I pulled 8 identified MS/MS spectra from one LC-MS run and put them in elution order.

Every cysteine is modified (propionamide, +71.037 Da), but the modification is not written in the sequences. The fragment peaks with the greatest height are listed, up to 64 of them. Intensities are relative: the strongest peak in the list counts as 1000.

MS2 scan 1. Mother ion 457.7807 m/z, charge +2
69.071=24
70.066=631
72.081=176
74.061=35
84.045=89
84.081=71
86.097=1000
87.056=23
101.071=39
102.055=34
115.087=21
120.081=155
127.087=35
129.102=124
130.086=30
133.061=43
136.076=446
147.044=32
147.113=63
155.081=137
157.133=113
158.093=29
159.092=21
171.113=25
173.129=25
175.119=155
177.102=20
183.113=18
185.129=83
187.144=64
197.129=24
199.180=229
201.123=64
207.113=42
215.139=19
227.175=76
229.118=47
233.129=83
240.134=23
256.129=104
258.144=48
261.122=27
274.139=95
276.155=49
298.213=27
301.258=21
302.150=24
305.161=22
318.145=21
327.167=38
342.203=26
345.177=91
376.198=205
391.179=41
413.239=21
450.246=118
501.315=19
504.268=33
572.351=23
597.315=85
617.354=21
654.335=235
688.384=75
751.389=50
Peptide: ILALLDEK
Match confidence: high
Ion assignments:
69.071=24 ?
70.066=631 ?
72.081=176 ?
74.061=35 ?
84.045=89 immonium E-H2O
84.081=71 immonium K-NH3
86.097=1000 immonium L/I
87.056=23 ?
101.071=39 ?
102.055=34 immonium E
115.087=21 ?
120.081=155 ?
127.087=35 ?
129.102=124 y(1)-H2O
130.086=30 y(1)-NH3
133.061=43 ?
136.076=446 ?
147.044=32 ?
147.113=63 y(1)
155.081=137 ?
157.133=113 ?
158.093=29 ?
159.092=21 ?
171.113=25 ?
173.129=25 ?
175.119=155 ?
177.102=20 ?
183.113=18 ?
185.129=83 ?
187.144=64 ?
197.129=24 ?
199.180=229 a(2)
201.123=64 ?
207.113=42 ?
215.139=19 ?
227.175=76 b(2)
229.118=47 ?
233.129=83 ?
240.134=23 ?
256.129=104 ?
258.144=48 y(2)-H2O
261.122=27 ?
274.139=95 ?
276.155=49 y(2)
298.213=27 b(3)
301.258=21 ?
302.150=24 ?
305.161=22 ?
318.145=21 ?
327.167=38 ?
342.203=26 int. LLD
345.177=91 ?
376.198=205 ?
391.179=41 y(3)
413.239=21 int. ALLD
450.246=118 ?
501.315=19 ?
504.268=33 y(4)
572.351=23 ?
597.315=85 ?
617.354=21 y(5)
654.335=235 ?
688.384=75 y(6)
751.389=50 ?

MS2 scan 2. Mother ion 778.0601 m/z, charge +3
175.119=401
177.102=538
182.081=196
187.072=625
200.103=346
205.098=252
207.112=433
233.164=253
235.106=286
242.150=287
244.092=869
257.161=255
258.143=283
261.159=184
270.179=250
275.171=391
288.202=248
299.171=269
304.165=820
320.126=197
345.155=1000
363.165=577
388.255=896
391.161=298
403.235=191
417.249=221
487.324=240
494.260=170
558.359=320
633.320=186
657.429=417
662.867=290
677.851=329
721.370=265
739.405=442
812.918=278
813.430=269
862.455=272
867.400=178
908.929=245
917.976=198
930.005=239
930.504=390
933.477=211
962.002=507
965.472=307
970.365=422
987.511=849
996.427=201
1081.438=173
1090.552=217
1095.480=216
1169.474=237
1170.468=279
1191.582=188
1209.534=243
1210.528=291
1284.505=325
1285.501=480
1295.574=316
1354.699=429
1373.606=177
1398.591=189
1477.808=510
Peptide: VGFVLNNM[Oxidation]SPGNVPEKSEELR
Match confidence: high
Ion assignments:
175.119=401 y(1)
177.102=538 ?
182.081=196 ?
187.072=625 ?
200.103=346 ?
205.098=252 ?
207.112=433 ?
233.164=253 ?
235.106=286 ?
242.150=287 ?
244.092=869 ?
257.161=255 ?
258.143=283 ?
261.159=184 ?
270.179=250 ?
275.171=391 ?
288.202=248 y(2)
299.171=269 ?
304.165=820 b(3)
320.126=197 ?
345.155=1000 ?
363.165=577 ?
388.255=896 ?
391.161=298 ?
403.235=191 b(4)
417.249=221 y(3)
487.324=240 ?
494.260=170 y(8)²⁺
558.359=320 ?
633.320=186 y(5)
657.429=417 ?
662.867=290 ?
677.851=329 y(12)²⁺
721.370=265 y(13)²⁺
739.405=442 ?
812.918=278 ?
813.430=269 ?
862.455=272 ?
867.400=178 ?
908.929=245 y(16)²⁺
917.976=198 ?
930.005=239 ?
930.504=390 ?
933.477=211 y(17)-CH4SO²⁺
962.002=507 ?
965.472=307 y(17)²⁺
970.365=422 ?
987.511=849 y(8)
996.427=201 ?
1081.438=173 ?
1090.552=217 ?
1095.480=216 ?
1169.474=237 ?
1170.468=279 ?
1191.582=188 ?
1209.534=243 ?
1210.528=291 ?
1284.505=325 ?
1285.501=480 ?
1295.574=316 ?
1354.699=429 y(12)
1373.606=177 ?
1398.591=189 ?
1477.808=510 ?

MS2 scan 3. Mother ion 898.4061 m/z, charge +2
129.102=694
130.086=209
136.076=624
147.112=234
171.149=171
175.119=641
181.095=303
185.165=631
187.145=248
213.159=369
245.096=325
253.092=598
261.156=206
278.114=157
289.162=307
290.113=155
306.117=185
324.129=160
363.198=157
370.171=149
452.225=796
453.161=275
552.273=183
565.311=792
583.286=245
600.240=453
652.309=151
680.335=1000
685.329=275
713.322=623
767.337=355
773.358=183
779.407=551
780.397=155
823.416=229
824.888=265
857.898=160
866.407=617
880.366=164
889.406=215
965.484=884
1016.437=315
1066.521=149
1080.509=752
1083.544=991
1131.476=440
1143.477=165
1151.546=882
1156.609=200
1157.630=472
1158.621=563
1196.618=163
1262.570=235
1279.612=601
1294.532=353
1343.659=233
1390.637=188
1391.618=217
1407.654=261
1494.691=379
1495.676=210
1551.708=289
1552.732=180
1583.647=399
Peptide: M[Oxidation]PGSQQADWVDIYNR
Match confidence: high
Ion assignments:
129.102=694 ?
130.086=209 ?
136.076=624 immonium Y
147.112=234 ?
171.149=171 ?
175.119=641 y(1)
181.095=303 b(2)-CH4SO
185.165=631 ?
187.145=248 ?
213.159=369 ?
245.096=325 b(2)
253.092=598 ?
261.156=206 ?
278.114=157 int. YN
289.162=307 y(2)
290.113=155 ?
306.117=185 ?
324.129=160 ?
363.198=157 ?
370.171=149 int. PGSQ
452.225=796 y(3)
453.161=275 ?
552.273=183 ?
565.311=792 y(4)
583.286=245 ?
600.240=453 ?
652.309=151 b(7)-CH4SO
680.335=1000 y(5)
685.329=275 ?
713.322=623 ?
767.337=355 ?
773.358=183 ?
779.407=551 y(6)
780.397=155 ?
823.416=229 ?
824.888=265 y(14)²⁺
857.898=160 ?
866.407=617 precursor-CH4SO²⁺
880.366=164 ?
889.406=215 precursor-H2O²⁺
965.484=884 y(7)
1016.437=315 ?
1066.521=149 ?
1080.509=752 y(8)
1083.544=991 ?
1131.476=440 ?
1143.477=165 ?
1151.546=882 y(9)
1156.609=200 ?
1157.630=472 ?
1158.621=563 ?
1196.618=163 ?
1262.570=235 y(10)-NH3
1279.612=601 y(10)
1294.532=353 ?
1343.659=233 ?
1390.637=188 y(11)-NH3
1391.618=217 ?
1407.654=261 y(11)
1494.691=379 y(12)
1495.676=210 ?
1551.708=289 y(13)
1552.732=180 ?
1583.647=399 ?

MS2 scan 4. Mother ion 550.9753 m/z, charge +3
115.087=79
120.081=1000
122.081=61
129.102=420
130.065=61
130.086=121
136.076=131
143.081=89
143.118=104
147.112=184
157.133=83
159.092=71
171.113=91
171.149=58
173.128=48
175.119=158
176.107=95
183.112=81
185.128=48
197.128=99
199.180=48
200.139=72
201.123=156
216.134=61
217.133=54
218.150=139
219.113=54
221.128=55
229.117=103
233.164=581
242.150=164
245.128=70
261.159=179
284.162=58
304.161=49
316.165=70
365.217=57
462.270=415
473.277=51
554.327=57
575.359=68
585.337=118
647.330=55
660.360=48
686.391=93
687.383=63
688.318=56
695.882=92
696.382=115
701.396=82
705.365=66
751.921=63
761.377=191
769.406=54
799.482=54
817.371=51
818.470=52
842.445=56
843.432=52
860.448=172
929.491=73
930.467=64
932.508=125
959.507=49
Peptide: LFAATSKDELLPFAK
Match confidence: high
Ion assignments:
115.087=79 int. AA-CO
120.081=1000 immonium F
122.081=61 ?
129.102=420 y(1)-H2O
130.065=61 ?
130.086=121 y(1)-NH3
136.076=131 ?
143.081=89 int. AA
143.118=104 ?
147.112=184 y(1)
157.133=83 ?
159.092=71 ?
171.113=91 ?
171.149=58 ?
173.128=48 ?
175.119=158 ?
176.107=95 ?
183.112=81 y(3)²⁺
185.128=48 ?
197.128=99 ?
199.180=48 ?
200.139=72 y(2)-H2O
201.123=156 y(2)-NH3
216.134=61 int. SK
217.133=54 int. PF-CO
218.150=139 y(2)
219.113=54 int. FA
221.128=55 ?
229.117=103 ?
233.164=581 a(2)
242.150=164 ?
245.128=70 int. PF
261.159=179 b(2)
284.162=58 ?
304.161=49 ?
316.165=70 int. PFA
365.217=57 y(3)
462.270=415 y(4)
473.277=51 ?
554.327=57 ?
575.359=68 y(5)
585.337=118 ?
647.330=55 ?
660.360=48 y(12)²⁺
686.391=93 ?
687.383=63 ?
688.318=56 ?
695.882=92 y(13)²⁺
696.382=115 y(13)²⁺ 13C
701.396=82 b(7)-H2O
705.365=66 ?
751.921=63 ?
761.377=191 ?
769.406=54 ?
799.482=54 ?
817.371=51 ?
818.470=52 ?
842.445=56 ?
843.432=52 ?
860.448=172 ?
929.491=73 ?
930.467=64 ?
932.508=125 y(8)
959.507=49 ?

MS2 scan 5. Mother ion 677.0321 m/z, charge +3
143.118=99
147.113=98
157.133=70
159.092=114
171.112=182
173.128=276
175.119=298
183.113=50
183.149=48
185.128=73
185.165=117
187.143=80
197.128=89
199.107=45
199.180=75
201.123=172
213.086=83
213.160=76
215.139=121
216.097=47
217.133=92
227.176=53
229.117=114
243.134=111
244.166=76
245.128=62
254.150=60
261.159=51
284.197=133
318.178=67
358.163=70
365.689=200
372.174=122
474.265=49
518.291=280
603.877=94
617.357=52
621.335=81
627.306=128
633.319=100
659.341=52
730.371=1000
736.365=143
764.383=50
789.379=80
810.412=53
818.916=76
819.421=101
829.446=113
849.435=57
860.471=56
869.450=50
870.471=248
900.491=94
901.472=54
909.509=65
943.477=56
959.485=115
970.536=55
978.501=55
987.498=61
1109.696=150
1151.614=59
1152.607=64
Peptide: VALLTVEGTGTSAVPDLTER
Match confidence: fairly high
Ion assignments:
143.118=99 a(2)
147.113=98 ?
157.133=70 ?
159.092=114 ?
171.112=182 b(2)
173.128=276 ?
175.119=298 y(1)
183.113=50 ?
183.149=48 ?
185.128=73 ?
185.165=117 ?
187.143=80 ?
197.128=89 ?
199.107=45 ?
199.180=75 ?
201.123=172 ?
213.086=83 ?
213.160=76 ?
215.139=121 ?
216.097=47 int. GTG
217.133=92 ?
227.176=53 ?
229.117=114 ?
243.134=111 ?
244.166=76 ?
245.128=62 ?
254.150=60 ?
261.159=51 ?
284.197=133 b(3)
318.178=67 ?
358.163=70 ?
365.689=200 y(6)²⁺
372.174=122 ?
474.265=49 ?
518.291=280 y(4)
603.877=94 ?
617.357=52 ?
621.335=81 ?
627.306=128 ?
633.319=100 y(5)
659.341=52 ?
730.371=1000 y(6)
736.365=143 ?
764.383=50 ?
789.379=80 ?
810.412=53 ?
818.916=76 ?
819.421=101 ?
829.446=113 y(7)
849.435=57 ?
860.471=56 ?
869.450=50 ?
870.471=248 ?
900.491=94 ?
901.472=54 ?
909.509=65 ?
943.477=56 ?
959.485=115 ?
970.536=55 ?
978.501=55 ?
987.498=61 y(9)
1109.696=150 ?
1151.614=59 ?
1152.607=64 ?

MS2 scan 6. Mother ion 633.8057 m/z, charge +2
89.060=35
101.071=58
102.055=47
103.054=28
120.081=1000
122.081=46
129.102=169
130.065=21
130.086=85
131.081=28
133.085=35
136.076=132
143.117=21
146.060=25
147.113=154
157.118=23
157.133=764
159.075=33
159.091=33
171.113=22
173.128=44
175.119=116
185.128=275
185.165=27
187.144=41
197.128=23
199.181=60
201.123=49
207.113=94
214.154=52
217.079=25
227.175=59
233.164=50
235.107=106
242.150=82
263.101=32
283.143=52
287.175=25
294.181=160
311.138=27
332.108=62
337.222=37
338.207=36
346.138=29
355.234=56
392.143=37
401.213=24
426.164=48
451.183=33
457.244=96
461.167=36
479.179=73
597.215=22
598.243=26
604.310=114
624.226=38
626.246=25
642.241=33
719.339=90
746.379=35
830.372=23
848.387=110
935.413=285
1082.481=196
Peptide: ALFSEDFYFK
Match confidence: high
Ion assignments:
89.060=35 ?
101.071=58 ?
102.055=47 immonium E
103.054=28 ?
120.081=1000 immonium F
122.081=46 ?
129.102=169 y(1)-H2O
130.065=21 ?
130.086=85 y(1)-NH3
131.081=28 ?
133.085=35 ?
136.076=132 immonium Y
143.117=21 ?
146.060=25 ?
147.113=154 y(1)
157.118=23 ?
157.133=764 a(2)
159.075=33 ?
159.091=33 ?
171.113=22 ?
173.128=44 ?
175.119=116 ?
185.128=275 b(2)
185.165=27 ?
187.144=41 ?
197.128=23 ?
199.181=60 ?
201.123=49 ?
207.113=94 int. FS-CO
214.154=52 ?
217.079=25 ?
227.175=59 ?
233.164=50 ?
235.107=106 int. FS
242.150=82 ?
263.101=32 int. DF
283.143=52 int. FY-CO
287.175=25 ?
294.181=160 y(2)
311.138=27 int. FY
332.108=62 int. SED
337.222=37 ?
338.207=36 ?
346.138=29 ?
355.234=56 ?
392.143=37 int. EDF
401.213=24 ?
426.164=48 int. DFY
451.183=33 ?
457.244=96 y(3)
461.167=36 ?
479.179=73 int. FSED
597.215=22 ?
598.243=26 ?
604.310=114 y(4)
624.226=38 ?
626.246=25 ?
642.241=33 ?
719.339=90 y(5)
746.379=35 ?
830.372=23 y(6)-H2O
848.387=110 y(6)
935.413=285 y(7)
1082.481=196 y(8)

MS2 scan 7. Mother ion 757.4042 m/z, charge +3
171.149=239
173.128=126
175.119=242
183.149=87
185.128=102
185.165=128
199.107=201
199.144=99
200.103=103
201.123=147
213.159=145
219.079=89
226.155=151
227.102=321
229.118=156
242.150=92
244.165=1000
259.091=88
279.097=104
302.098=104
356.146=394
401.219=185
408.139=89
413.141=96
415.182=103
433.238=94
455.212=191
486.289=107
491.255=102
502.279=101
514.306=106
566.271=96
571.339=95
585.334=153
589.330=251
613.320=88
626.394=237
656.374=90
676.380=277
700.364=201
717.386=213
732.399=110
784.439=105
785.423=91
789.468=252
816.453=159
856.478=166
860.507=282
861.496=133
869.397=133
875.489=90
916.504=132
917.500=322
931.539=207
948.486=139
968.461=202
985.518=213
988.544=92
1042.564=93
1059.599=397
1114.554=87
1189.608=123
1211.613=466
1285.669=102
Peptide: KFPFGVLAAQPEEVGEDLVPK
Match confidence: high
Ion assignments:
171.149=239 ?
173.128=126 ?
175.119=242 ?
183.149=87 ?
185.128=102 ?
185.165=128 ?
199.107=201 ?
199.144=99 ?
200.103=103 ?
201.123=147 ?
213.159=145 ?
219.079=89 ?
226.155=151 y(2)-H2O
227.102=321 ?
229.118=156 ?
242.150=92 ?
244.165=1000 y(2)
259.091=88 ?
279.097=104 ?
302.098=104 int. GED
356.146=394 int. PEE
401.219=185 int. PFGV
408.139=89 ?
413.141=96 ?
415.182=103 int. EEVG
433.238=94 ?
455.212=191 int. PEEV
486.289=107 ?
491.255=102 ?
502.279=101 b(4)-H2O
514.306=106 int. PFGVL
566.271=96 ?
571.339=95 y(5)
585.334=153 ?
589.330=251 ?
613.320=88 ?
626.394=237 ?
656.374=90 ?
676.380=277 b(6)
700.364=201 ?
717.386=213 ?
732.399=110 ?
784.439=105 ?
785.423=91 ?
789.468=252 b(7)
816.453=159 ?
856.478=166 y(8)
860.507=282 b(8)
861.496=133 ?
869.397=133 ?
875.489=90 ?
916.504=132 ?
917.500=322 ?
931.539=207 b(9)
948.486=139 ?
968.461=202 ?
985.518=213 y(9)
988.544=92 ?
1042.564=93 b(10)-NH3
1059.599=397 b(10)
1114.554=87 y(10)
1189.608=123 ?
1211.613=466 y(11)
1285.669=102 ?

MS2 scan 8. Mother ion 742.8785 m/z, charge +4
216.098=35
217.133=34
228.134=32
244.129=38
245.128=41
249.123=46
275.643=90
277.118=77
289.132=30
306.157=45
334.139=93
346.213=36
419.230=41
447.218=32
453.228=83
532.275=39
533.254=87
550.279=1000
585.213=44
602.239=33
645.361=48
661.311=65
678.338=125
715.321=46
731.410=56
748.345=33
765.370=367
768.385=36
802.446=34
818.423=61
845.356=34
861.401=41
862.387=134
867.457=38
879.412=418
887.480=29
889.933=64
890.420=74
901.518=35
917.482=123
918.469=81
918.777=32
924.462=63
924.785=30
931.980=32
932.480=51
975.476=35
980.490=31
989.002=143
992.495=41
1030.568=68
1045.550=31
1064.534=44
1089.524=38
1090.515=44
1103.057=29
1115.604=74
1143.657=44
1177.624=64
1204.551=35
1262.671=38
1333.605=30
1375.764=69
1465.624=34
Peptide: VVFEGLKGGLDFLKDDENINSQPFMR
Match confidence: high
Ion assignments:
216.098=35 int. SQ
217.133=34 int. PF-CO
228.134=32 int. NI
244.129=38 int. KD
245.128=41 int. PF
249.123=46 int. FE-CO
275.643=90 y(4)²⁺
277.118=77 int. FE
289.132=30 y(2)-NH3
306.157=45 y(2)
334.139=93 int. FEG
346.213=36 b(3)
419.230=41 ?
447.218=32 ?
453.228=83 y(3)
532.275=39 b(5)
533.254=87 y(4)-NH3
550.279=1000 y(4)
585.213=44 ?
602.239=33 ?
645.361=48 b(6)
661.311=65 y(5)-NH3
678.338=125 y(5)
715.321=46 ?
731.410=56 ?
748.345=33 y(6)-NH3
765.370=367 y(6)
768.385=36 ?
802.446=34 ?
818.423=61 ?
845.356=34 ?
861.401=41 y(7)-H2O
862.387=134 y(7)-NH3
867.457=38 b(16)²⁺
879.412=418 y(7)
887.480=29 ?
889.933=64 ?
890.420=74 ?
901.518=35 ?
917.482=123 ?
918.469=81 ?
918.777=32 ?
924.462=63 ?
924.785=30 ?
931.980=32 b(17)²⁺
932.480=51 b(17)²⁺ 13C
975.476=35 y(8)-NH3
980.490=31 b(18)-NH3²⁺
989.002=143 b(18)²⁺
992.495=41 y(8)
1030.568=68 ?
1045.550=31 b(19)²⁺
1064.534=44 ?
1089.524=38 y(9)-NH3
1090.515=44 ?
1103.057=29 ?
1115.604=74 b(11)
1143.657=44 ?
1177.624=64 ?
1204.551=35 ?
1262.671=38 b(12)
1333.605=30 ?
1375.764=69 b(13)
1465.624=34 y(12)

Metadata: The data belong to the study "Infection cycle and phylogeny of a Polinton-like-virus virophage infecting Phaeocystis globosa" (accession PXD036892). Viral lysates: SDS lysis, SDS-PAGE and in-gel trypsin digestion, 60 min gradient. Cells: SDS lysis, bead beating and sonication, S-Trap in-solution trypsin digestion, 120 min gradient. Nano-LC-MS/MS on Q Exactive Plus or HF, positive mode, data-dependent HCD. Proteins were proteolysed with trypsin. Fragmentation used: HCD.